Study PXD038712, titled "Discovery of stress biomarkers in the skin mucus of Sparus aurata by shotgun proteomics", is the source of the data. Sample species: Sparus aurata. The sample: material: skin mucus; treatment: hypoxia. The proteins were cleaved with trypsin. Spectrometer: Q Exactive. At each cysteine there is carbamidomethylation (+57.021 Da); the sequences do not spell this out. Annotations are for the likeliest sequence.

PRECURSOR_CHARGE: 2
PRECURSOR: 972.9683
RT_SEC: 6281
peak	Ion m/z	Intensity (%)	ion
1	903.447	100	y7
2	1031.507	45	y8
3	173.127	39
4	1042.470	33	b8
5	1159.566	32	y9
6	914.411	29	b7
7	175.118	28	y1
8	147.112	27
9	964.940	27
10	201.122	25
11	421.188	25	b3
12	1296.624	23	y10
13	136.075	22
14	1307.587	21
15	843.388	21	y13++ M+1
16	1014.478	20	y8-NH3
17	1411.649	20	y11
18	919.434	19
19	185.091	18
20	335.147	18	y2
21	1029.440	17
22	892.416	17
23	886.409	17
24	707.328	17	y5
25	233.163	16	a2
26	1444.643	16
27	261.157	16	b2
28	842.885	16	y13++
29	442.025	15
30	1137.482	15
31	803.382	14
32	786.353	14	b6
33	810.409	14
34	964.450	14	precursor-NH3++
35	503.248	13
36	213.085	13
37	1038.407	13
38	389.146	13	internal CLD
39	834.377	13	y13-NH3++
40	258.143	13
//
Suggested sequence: LFCLDHQQPVCLVCR (low) or LFCLDHQQPVCVICR (low)